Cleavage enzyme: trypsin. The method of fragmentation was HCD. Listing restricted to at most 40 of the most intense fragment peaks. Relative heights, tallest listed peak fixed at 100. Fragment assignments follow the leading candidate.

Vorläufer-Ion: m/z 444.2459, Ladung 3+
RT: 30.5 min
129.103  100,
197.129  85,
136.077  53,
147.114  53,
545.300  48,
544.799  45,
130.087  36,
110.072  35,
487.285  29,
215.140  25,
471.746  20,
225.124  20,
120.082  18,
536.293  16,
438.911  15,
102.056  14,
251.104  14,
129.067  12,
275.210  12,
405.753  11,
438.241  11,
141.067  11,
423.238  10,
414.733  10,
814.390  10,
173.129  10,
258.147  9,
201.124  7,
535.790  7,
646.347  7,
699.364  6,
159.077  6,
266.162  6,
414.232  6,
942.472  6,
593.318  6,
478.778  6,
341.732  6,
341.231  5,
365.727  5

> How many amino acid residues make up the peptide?
The peptide is 10 residues long.

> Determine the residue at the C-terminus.
It is lysine (K).

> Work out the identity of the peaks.
* 147.114 = y(1) +K
* 275.210 = y(2) +K
* 341.231 = y(5)²⁺ +RIH
* 405.753 = y(6)²⁺ +E
* 487.285 = y(7)²⁺ +Y
* 544.799 = y(8)²⁺ +D
* 129.103 = y(1)-H2O
* 130.087 = y(1)-NH3
* 535.790 = y(8)-H2O²⁺
* 225.124 = b(2)-H2O
* 102.056 = a(1)
* 215.140 = a(2)
* 438.241 = precursor-H2O³⁺
* 266.162 = int HK
* 536.293 = int ERIH
* 110.072 = H immonium
* 136.077 = Y immonium
* 545.300 = y(8)²⁺ M+1

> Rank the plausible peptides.
ELDYERIHKK (confidence 99%)

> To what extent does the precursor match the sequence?
Computed m/z 444.2420, giving +8.8 ppm error.

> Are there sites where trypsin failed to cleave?
2, C-terminal to R6 and K9.

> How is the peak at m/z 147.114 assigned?
The peak at m/z 147.114 comes from y(1), that is, the last residue (K), charge 1+.

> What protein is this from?
UDP-glucose 6-dehydrogenase (UGDH, O60701), residues 422 to 431.